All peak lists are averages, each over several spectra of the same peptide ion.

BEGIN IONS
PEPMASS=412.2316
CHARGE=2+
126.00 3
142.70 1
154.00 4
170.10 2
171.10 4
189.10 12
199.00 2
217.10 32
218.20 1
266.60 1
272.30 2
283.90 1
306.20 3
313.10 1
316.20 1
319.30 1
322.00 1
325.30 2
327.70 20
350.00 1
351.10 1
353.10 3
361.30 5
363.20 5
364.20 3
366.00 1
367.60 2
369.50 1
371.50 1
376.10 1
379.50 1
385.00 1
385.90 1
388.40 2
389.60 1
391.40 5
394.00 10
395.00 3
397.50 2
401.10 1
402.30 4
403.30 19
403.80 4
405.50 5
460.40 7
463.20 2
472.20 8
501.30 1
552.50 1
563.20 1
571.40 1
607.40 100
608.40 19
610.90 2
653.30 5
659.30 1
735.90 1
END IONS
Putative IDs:
1. SEFVTLK | moderate, 75%
Peak labels: y3 at 361.30, y4 at 460.40, y5 at 607.40, b2 at 217.10, b3 at 364.20, a2 at 189.10, parent-H2O^2+ at 403.30, y5 isotope at 608.40

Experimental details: The sample material stems from Schizosaccharomyces pombe. Method used for fragmentation: CID. Fragment masses are of low resolution, good to about 0.5 m/z.